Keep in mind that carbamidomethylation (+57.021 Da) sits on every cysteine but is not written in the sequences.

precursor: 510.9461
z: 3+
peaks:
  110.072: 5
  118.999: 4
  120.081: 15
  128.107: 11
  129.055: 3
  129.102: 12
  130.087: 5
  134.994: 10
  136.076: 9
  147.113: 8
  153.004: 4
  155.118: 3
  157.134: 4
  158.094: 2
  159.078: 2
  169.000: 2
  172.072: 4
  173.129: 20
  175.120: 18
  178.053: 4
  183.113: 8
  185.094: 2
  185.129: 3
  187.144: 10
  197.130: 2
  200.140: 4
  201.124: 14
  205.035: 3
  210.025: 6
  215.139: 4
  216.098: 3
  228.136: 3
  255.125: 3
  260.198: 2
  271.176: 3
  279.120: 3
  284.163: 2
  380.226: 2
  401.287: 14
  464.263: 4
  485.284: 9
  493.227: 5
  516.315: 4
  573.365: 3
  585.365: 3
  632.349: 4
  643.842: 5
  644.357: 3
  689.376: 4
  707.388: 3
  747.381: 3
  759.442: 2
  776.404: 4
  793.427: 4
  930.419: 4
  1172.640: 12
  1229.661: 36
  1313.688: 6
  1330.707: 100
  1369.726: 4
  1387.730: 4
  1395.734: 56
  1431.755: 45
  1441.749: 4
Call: VTTGGTNLRDDILR
Assignment confidence: 0.99
Calculated mass: 1529.8162 Da
Precursor error: +0.2 ppm
Bond coverage: 7 of 13
Protein's organism: Saccharomyces cerevisiae
Neutral mass: 1529.816 Da
Cleavage: one end was not made by the enzyme
Residues whose order the peaks leave open: G5-D10
Peak identities:
  1330.71 y12+
  1431.76 y13+
  1229.66 y11+
  173.13 a2+
  175.12 y1+
  201.12 b2+
  401.29 y3+
  1172.64 y10+
  485.28 int(TNLR)
  183.11 b2-H2O+
  1313.69 y12-NH3+
  516.32 y4+
  200.14 int(NL-CO)
  271.18 y2-NH3+
  216.10 int(TN)
  228.14 int(NL)
  159.08 int(TG)
  284.16 b3-H2O+
  158.09 y1-NH3+

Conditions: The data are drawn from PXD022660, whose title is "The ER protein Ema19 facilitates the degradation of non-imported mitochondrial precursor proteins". Organisms in this study: Chlamydomonas reinhardtii and Saccharomyces cerevisiae. Yeast grown in full glucose medium, glass-bead lysis, GFP-Trap pull-down, on-bead trypsin digest, C18 stage tips; 30 cm C18 column, 90 min gradient, Q Exactive HF, data-dependent top15 HCD. The enzyme used for digestion was trypsin. The data come from Q Exactive HF. Fragment m/z values are singly charged equivalents where a charge could be assigned, and as recorded otherwise.